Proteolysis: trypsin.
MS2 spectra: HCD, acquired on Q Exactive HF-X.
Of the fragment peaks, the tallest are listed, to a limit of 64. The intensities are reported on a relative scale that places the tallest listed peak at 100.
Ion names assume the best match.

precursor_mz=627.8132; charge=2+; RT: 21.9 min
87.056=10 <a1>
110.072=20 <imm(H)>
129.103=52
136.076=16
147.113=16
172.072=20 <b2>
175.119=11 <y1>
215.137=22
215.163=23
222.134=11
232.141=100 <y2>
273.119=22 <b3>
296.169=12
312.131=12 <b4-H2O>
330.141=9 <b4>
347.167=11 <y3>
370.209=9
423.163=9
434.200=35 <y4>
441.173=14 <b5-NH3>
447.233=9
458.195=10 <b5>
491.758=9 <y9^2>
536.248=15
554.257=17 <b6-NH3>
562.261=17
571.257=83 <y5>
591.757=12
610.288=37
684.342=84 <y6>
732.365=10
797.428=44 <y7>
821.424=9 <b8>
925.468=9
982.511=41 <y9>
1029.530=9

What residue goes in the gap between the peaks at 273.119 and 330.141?
The match is glycine (G): gap 57.022, residue mass 57.021.

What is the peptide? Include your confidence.
NGTGQIIHSDGR, confident, 99%

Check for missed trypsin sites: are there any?
There are none.

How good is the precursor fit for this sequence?
Theoretical m/z 627.8129; mass error +0.5 ppm.

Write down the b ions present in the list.
b2, b3, b4, b5 and b8.